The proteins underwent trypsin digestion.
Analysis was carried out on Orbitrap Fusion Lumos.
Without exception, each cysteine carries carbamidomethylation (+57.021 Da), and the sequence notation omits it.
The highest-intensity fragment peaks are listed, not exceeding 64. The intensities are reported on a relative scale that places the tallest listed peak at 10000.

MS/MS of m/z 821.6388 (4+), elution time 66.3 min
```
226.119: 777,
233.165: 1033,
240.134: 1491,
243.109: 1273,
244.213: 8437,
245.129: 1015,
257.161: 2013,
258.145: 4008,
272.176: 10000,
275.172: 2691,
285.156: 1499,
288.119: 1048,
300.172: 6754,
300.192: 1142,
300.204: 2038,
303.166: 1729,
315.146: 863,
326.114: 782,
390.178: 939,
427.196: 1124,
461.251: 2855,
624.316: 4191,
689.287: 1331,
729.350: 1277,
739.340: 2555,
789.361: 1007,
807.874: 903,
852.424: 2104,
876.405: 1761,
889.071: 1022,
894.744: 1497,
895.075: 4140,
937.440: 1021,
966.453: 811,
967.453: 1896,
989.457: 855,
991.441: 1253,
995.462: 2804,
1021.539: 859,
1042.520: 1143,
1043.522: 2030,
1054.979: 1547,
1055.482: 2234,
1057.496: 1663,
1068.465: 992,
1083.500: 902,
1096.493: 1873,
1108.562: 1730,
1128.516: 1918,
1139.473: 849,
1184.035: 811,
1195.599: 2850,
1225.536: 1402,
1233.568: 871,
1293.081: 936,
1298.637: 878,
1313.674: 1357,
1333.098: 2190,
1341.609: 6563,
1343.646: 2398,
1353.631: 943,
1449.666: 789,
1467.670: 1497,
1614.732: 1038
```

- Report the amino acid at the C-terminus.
  K (lysine).

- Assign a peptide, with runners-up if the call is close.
  * LWSSKPSNQFDLEHFNKEEDIDYWQK (99%)

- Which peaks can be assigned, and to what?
  int. NQ = 243.11, y(2)-H2O = 257.16, y(2)-NH3 = 258.15, a(2) = 272.18, y(2) = 275.17, int. SSK-H2O = 285.16, b(2) = 300.17, int. SSK = 303.17, int. WQ = 315.15, int. NQF = 390.18, int. PSNQ = 427.20, y(3) = 461.25, y(4) = 624.32, int. PSNQFD = 689.29, y(5) = 739.34, y(12)^2+ = 807.87, y(6) = 852.42, y(13)^2+ = 876.41, y(21)^3+ = 894.74, y(21)^3+ isotope = 895.08, y(22)^3+ = 937.44, y(23)^3+ = 966.45, y(7) = 967.45, y(24)^3+ = 995.46, y(16)^2+ = 1054.98, y(16)^2+ isotope = 1055.48, y(25)^3+ = 1057.50, y(8) = 1096.49, y(17)^2+ = 1128.52, y(18)-NH3^2+ = 1184.04, y(9) = 1225.54, y(20)^2+ = 1293.08, y(21)-NH3^2+ = 1333.10, y(21)^2+ = 1341.61, y(10) = 1353.63, y(11)-H2O = 1449.67, y(11) = 1467.67, y(12) = 1614.73

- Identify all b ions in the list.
  b2.